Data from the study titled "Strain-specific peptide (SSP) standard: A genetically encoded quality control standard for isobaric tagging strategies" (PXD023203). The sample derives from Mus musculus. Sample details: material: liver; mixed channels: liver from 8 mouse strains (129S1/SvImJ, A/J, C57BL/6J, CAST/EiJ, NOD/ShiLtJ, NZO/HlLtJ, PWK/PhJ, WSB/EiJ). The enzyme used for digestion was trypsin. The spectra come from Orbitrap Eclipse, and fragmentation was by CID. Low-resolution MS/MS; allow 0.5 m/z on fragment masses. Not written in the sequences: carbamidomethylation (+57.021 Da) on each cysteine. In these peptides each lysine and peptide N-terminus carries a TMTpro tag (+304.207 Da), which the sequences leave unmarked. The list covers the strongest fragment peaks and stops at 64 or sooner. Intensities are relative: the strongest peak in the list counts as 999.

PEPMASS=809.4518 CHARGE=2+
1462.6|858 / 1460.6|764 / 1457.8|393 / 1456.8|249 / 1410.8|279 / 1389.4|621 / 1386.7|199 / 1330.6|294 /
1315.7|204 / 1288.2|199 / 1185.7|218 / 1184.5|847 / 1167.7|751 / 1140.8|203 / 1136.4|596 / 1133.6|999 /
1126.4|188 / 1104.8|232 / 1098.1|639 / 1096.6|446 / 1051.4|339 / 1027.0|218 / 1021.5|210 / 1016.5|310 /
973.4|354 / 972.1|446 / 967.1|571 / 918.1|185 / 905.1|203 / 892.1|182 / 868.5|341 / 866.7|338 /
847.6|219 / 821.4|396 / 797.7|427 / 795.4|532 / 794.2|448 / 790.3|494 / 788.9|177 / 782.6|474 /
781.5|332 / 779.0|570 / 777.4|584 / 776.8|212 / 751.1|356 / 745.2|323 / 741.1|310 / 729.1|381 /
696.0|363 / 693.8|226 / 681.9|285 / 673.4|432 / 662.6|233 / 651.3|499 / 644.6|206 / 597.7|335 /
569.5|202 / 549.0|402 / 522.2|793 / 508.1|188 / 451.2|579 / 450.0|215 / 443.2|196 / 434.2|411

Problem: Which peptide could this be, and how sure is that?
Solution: EYT(+27.99)AAVEAK (0.90)

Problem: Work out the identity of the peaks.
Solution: {"434.2": "b1", "451.2": "y1", "522.2": "y2", "651.3": "y3", "821.4": "y5", "868.5": "b5", "1021.5": "y7", "1096.6": "b7", "1184.5": "y8", "1185.7": "y8 iso1"}

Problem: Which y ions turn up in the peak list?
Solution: y1, y2, y3, y5, y7 and y8.

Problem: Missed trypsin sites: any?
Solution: The peptide contains none.

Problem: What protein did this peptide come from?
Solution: Prohibitin-2 (Phb2, O35129), residues 192 to 200.